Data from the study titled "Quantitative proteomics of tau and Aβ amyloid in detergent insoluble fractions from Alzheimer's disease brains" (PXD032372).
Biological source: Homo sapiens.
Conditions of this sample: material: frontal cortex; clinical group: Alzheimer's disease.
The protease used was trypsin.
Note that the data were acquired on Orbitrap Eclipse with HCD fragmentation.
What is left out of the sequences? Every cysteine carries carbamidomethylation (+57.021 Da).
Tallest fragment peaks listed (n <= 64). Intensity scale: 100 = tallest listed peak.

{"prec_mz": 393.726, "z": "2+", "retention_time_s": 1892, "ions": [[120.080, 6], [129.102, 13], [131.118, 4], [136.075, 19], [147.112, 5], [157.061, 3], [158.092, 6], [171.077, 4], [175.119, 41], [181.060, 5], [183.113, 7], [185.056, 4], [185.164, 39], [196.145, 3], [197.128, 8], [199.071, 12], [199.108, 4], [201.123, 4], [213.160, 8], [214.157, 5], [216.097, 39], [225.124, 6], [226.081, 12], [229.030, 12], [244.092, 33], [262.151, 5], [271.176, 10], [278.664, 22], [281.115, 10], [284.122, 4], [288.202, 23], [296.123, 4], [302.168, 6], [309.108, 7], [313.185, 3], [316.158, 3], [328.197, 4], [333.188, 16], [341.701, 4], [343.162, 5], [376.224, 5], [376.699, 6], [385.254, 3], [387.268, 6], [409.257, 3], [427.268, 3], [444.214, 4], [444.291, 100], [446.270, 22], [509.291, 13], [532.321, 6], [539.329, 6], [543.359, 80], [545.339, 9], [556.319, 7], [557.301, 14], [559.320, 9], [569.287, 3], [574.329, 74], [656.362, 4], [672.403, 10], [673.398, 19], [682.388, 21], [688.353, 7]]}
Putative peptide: NEVGVLR (0.99)
Formula: C33H59N11O11 | Calculated mass: 785.4396 Da | Intensity explained: 43% | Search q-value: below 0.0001 | Protein's organism: Homo sapiens | Observed mass: 785.437 Da | Residues the ladder does not order: none
Marked peaks: 175.119 = y1, 288.202 = y2, 387.268 = y3, 444.291 = y4, 543.359 = y5, 672.403 = y6, 244.092 = b2, 343.162 = b3, 158.092 = y1-17, 271.176 = y2-17, 427.268 = y4-17, 226.081 = b2-18, 216.097 = a2
Probable co-eluting peptide: LVQIASR (2+), giving 213.160 = b2, 262.151 = y2, 333.188 = y3, 446.270 = y4, 574.329 = y5, 673.398 = y6